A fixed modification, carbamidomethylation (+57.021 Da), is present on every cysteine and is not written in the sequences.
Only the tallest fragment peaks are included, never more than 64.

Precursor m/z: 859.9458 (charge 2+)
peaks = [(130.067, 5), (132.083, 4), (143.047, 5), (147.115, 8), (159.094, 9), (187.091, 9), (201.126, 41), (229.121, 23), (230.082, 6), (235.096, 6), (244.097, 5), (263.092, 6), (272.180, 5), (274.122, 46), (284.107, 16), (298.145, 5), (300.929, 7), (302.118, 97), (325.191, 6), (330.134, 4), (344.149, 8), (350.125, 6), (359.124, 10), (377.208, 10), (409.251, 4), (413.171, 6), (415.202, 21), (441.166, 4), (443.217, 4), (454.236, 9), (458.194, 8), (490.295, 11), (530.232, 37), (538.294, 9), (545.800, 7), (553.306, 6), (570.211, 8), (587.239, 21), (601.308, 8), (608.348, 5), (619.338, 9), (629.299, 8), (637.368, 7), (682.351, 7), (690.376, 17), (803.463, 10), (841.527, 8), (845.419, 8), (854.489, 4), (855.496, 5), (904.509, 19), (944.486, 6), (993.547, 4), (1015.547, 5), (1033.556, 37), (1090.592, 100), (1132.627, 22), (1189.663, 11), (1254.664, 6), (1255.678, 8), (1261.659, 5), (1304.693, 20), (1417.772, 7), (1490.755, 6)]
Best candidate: DWLDVPNLEVEYVK - near certain, 99%
Precursor mass error: +12.1 ppm
Backbone bonds with an ion: 9 of 13
Source protein: Glutamate racemase (murI, A0A1D2LZX2)
Taxon: Brochothrix thermosphacta
Measured neutral mass: 1717.877 Da
Order not shown by the fragments: D1-W2, N7-E9, Y12-V13
Fragment ions:
y(9): 1090.592
b(2): 302.118
a(2): 274.122
b(4): 530.232
b(3): 415.202
y(11): 1304.693
b(2)-18: 284.107
y(10): 1189.663
Imm-W: 159.094
internal PNLE: 454.236
y(4): 538.294
y(1): 147.115
a(5): 601.308
b(5): 629.299
internal PNLEVE: 682.351
y(5): 637.368
y(9)(2+): 545.800
y(12): 1417.772
internal PNLEV: 553.306
internal PNL: 325.191
y(8): 993.547
y(3): 409.251
Probable co-eluting peptide: DIDNEVETLAELTEK/2 at m/z 859.93, with b(2) 229.121, b(3) 344.149, y(3) 377.208, b(4) 458.194, y(4) 490.295, b(5) 587.239, y(5) 619.338, y(6) 690.376, y(7) 803.463, y(8) 904.509, y(9) 1033.556, y(10) 1132.627

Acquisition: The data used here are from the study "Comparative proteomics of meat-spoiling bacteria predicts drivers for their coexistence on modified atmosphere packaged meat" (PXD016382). Digestion enzyme: trypsin. Fragmentation was carried out by HCD, with Q Exactive HF-X as the instrument.